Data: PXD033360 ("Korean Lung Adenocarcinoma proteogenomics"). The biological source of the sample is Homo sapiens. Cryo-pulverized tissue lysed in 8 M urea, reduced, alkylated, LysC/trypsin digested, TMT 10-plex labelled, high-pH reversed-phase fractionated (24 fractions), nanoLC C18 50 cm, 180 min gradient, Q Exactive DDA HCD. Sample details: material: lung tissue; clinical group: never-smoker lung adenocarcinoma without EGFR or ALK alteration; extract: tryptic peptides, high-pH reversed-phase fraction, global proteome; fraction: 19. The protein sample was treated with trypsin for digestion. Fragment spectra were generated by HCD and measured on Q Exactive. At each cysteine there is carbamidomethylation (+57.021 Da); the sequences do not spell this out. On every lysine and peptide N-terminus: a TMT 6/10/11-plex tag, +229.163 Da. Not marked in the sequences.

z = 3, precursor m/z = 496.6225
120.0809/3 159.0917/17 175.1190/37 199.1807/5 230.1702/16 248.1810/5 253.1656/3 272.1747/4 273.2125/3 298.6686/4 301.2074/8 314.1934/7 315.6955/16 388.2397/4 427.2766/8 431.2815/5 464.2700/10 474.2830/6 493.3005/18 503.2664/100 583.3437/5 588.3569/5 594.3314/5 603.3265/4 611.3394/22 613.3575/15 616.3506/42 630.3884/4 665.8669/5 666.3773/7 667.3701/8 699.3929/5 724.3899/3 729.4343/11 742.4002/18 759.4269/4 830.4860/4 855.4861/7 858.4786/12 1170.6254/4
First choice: ASDLLEWIRR [99%]
Mods: only the fixed ones; Formula: C64[13C]4H111N18[15N]O18; Precursor mass error: -0.2 ppm; Explained intensity: 78%; Cleavages seen: 7 of 9; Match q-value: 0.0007; Measured neutral mass: 1486.846 Da; Residues whose order the peaks leave open: W7-R9
Assigned peaks:
mz,ion
159.0917,immonium W
175.1190,y1+
230.1702,cleaved tag
273.2125,a1+
301.2074,b1+
314.1934,y2-NH3+
315.6955,y4++
388.2397,b2+
427.2766,y3-NH3+
493.3005,y7++
503.2664,b3+
588.3569,a4+
594.3314,y9++
613.3575,y4-NH3+
616.3506,b4+
630.3884,y4+
729.4343,b5+
742.4002,y5-NH3+
759.4269,y5+
830.4860,a6+
855.4861,y6-NH3+
858.4786,b6+
1170.6254,y9-NH3+